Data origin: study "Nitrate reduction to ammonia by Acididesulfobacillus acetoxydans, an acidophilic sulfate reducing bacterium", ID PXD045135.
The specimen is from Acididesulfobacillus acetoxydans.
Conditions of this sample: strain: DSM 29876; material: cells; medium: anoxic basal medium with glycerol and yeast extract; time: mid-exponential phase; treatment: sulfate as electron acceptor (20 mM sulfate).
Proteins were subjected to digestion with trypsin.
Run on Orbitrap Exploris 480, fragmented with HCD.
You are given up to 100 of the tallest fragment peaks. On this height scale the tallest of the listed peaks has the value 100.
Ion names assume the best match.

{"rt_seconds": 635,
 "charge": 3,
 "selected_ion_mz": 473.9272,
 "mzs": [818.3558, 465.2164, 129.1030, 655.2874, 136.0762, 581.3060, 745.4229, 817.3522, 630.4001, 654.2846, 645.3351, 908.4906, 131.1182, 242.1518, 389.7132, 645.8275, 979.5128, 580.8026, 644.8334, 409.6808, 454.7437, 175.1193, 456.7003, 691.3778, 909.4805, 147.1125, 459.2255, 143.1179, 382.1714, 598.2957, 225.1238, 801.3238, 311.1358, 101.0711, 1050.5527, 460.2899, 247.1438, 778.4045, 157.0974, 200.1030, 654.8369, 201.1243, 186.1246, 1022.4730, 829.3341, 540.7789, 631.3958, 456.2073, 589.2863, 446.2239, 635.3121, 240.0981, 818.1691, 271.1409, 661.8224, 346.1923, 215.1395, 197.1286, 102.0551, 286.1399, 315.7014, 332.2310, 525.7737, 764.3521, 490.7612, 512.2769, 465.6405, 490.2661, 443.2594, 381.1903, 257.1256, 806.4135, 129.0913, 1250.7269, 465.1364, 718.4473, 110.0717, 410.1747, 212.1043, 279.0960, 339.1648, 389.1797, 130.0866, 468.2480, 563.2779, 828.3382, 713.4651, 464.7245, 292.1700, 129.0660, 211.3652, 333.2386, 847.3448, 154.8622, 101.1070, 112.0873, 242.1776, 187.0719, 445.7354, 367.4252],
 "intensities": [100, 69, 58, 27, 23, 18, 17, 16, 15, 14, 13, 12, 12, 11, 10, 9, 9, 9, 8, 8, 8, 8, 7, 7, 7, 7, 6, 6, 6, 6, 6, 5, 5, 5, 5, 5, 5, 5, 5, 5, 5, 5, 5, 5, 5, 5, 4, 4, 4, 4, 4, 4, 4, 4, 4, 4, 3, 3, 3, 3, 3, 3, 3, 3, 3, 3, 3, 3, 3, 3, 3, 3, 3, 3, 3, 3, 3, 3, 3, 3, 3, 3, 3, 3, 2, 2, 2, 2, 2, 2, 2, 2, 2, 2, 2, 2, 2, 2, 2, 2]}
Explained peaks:
147.1125,y1+
332.2310,y3+
460.2899,y4+
630.4001,y6+
315.7014,y6++
745.4229,y7+
908.4906,y8+
454.7437,y8++
979.5128,y9+
490.2661,y9++
1050.5527,y10+
525.7737,y10++
242.1518,b2+
512.2769,b5+
129.1030,y1-H2O+
130.0866,y1-NH3+
443.2594,y4-NH3+
445.7354,y8-H2O++
446.2239,y8-NH3++
580.8026,y11-H2O++
581.3060,y11-NH3++
644.8334,y12-H2O++
645.3351,y12-NH3++
225.1238,b2-NH3+
468.2480,precursor-NH3+++
271.1409,int. QAA
286.1399,int. DGL
101.0711,imm(Q)
101.1070,imm(K)
136.0762,imm(Y)
Sequences that fit:
1. IQQAAYDGLQGKK (99%)
Mods: none; Intensity explained: 35%; Species: Acididesulfobacillus acetoxydans; Stretches of unproven order: I1-Q2, G8-L9, G11-K12